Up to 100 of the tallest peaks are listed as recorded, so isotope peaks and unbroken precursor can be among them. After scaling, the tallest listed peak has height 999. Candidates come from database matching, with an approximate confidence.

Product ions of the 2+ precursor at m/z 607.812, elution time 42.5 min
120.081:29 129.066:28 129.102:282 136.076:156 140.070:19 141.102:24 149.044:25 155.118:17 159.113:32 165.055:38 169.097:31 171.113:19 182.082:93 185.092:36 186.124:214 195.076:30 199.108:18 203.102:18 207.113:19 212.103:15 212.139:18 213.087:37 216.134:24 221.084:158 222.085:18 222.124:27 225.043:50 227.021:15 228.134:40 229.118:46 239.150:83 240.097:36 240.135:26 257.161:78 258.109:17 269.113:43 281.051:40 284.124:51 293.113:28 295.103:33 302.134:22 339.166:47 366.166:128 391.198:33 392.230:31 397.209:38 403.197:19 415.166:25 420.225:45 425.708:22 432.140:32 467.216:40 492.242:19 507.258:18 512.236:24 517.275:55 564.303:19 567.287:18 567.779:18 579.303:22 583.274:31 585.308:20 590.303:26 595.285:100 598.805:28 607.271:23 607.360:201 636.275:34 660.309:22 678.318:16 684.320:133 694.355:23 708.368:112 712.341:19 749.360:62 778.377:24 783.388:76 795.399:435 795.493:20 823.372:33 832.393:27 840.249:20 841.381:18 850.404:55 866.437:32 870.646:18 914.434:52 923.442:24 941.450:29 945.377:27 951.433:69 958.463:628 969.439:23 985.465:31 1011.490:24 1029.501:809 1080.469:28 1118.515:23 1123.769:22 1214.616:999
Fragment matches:
182.082  y(1) +Y
595.285  y(5)
708.368  y(6) +L
795.399  y(7) +S
958.463  y(8) +Y
1029.501  y(9) +A
579.303  y(10) 2+ +K
186.124  b(2) +GK
257.161  b(3) +A
420.225  b(4) +Y
507.258  b(5) +S
517.275  b(10) 2+
293.113  y(2)-H2O
778.377  y(7)-NH3
1011.490  y(9)-H2O
169.097  b(2)-NH3
239.150  b(3)-H2O
240.135  b(3)-NH3
403.197  b(4)-NH3
392.230  a(4)
598.805  parent-H2O 2+
1214.616  parent
171.113  int LG
136.076  imm Y
Assignment: GKAYSLGRAEY
Probability: 99%
Other candidates: none
Modified residues: none | Calculated mass: 1213.6091 Da | Bond coverage: 7 of 10 | Protein match: Regulator of chromosome condensation (RCC1, P18754) | Residues: 313-323 | Precursor neutral mass: 1213.609 Da | Residues the ladder does not order: G7-E10
Probable co-eluting peptide: ETAMVTADSKY [z=2] - b(3) 302.134, y(3) 397.209, y(4) 512.236, y(5) 583.274, y(6) 684.320, y(7) 783.388, y(8) 914.434, y(9) 985.465

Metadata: Organism of origin: Homo sapiens. Experimental condition: material: primary tumor tissue (colon); clinical group: colorectal adenocarcinoma; extract: HLA class I peptides (W6/32 immunoprecipitation). Digestion protocol: none (no protease). Instrument: Orbitrap Ascend.